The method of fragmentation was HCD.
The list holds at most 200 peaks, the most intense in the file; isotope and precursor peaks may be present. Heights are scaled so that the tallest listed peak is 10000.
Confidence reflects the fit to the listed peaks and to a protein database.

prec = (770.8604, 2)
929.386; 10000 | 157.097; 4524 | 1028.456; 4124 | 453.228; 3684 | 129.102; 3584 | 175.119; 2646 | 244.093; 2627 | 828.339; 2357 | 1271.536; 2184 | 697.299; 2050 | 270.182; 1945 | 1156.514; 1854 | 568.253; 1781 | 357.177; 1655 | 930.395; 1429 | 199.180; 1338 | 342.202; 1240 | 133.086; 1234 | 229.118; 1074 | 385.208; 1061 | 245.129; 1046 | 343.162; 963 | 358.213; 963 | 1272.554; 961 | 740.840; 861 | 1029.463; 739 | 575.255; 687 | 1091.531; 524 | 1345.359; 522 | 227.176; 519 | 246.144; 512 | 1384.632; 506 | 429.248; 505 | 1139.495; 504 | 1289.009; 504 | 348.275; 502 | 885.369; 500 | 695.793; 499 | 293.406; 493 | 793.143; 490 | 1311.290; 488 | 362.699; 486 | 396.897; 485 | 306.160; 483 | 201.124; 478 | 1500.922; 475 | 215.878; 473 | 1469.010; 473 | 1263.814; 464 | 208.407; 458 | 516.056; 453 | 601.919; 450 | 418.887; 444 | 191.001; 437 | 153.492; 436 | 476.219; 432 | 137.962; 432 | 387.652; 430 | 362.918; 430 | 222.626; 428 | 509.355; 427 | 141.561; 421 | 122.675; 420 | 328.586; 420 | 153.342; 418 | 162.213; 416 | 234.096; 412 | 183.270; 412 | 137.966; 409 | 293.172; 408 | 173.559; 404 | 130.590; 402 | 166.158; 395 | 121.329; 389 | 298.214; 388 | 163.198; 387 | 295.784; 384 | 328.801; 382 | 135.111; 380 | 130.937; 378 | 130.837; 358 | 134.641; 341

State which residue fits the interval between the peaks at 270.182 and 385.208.
Observed 115.026, residue mass 115.027, matched to aspartate (D).

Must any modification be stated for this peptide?
Yes - carbamylation on the N-terminus.

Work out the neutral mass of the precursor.
Multiplying (m/z − 1.00728) by 2 gives a neutral mass of 1539.706 Da.

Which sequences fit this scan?
#1 (carb)-LLDQVTMEDFMR [confident]

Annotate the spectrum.
a1 (129.10) | b1 (157.10) | y1 (175.12) | int VT (201.12) | int LD (229.12) | int DQ (244.09) | b2 (270.18) | y2 (306.16) | int DQV (343.16) | int LDQ (357.18) | b3 (385.21) | y3 (453.23) | y4 (568.25) | y5 (697.30) | y6 (828.34) | y7 (929.39) | y7 13C (930.40) | y8 (1028.46) | y8 13C (1029.46) | y9-NH3 (1139.50) | y9 (1156.51) | y10 (1271.54) | y11 (1384.63)

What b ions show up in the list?
b1, b2 and b3.

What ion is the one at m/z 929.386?
m/z 929.386 = y7; the last 7 residues (TMEDFMR), charge 1+.

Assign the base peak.
The ion y7 accounts for m/z 929.386: the last 7 residues (TMEDFMR), charge 1+.

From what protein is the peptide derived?
Unconventional myosin-Ig (MYO1G, B0I1T2), residues 16 to 27.